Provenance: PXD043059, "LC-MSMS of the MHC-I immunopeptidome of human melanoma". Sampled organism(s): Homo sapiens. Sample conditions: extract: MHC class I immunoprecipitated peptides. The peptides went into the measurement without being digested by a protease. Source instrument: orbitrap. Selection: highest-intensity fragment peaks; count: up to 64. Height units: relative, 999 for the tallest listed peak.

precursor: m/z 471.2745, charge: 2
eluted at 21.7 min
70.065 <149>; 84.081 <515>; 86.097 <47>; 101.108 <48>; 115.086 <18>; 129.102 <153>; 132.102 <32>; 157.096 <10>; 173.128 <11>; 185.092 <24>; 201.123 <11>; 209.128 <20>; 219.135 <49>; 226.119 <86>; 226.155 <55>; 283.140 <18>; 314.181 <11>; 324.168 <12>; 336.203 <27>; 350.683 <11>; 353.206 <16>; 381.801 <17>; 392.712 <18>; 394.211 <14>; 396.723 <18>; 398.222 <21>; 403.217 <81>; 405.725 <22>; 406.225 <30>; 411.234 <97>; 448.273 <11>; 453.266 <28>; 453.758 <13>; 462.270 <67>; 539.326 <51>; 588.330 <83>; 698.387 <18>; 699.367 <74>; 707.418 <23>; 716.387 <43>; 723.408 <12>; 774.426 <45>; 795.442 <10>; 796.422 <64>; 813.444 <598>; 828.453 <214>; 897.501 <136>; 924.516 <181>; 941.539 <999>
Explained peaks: y1+ at 132.102; y2+ at 219.135; y4+ at 403.217; y6+ at 588.330; y7+ at 716.387; y8+ at 813.444; b2+ at 226.155; b4+ at 411.234; b5+ at 539.326; b7+ at 723.408; b8++ at 405.725; y2-H2O+ at 201.123; y7-H2O+ at 698.387; y7-NH3+ at 699.367; y8-H2O+ at 795.442; y8-NH3+ at 796.422; y8-H2O++ at 398.222; b2-NH3+ at 209.128; b3-H2O+ at 336.203; b4-NH3+ at 394.211; b7-H2O++ at 353.206; b8-H2O++ at 396.723; a1+ at 101.108; prec-H2O++ at 462.270; prec+ at 941.539; int. PS-CO at 157.096; int. PS at 185.092; int. PQ at 226.119; int. PQG at 283.140; int. QGK at 314.181; imm(P) at 70.065; imm(K-NH3) at 84.081; imm(L/I) at 86.097
Candidate: KPQGKPSSL - 0.99
Molecular formula: C41H72N12O13; Monoisotopic mass: 940.5342 Da; Precursor error: +0.3 ppm; Explained intensity: 79%; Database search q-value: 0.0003; Protein match: Mediator of RNA polymerase II transcription subunit 1 (MED1, Q15648); Position in protein: 1173-1181; Residues whose order the peaks leave open: P6-S7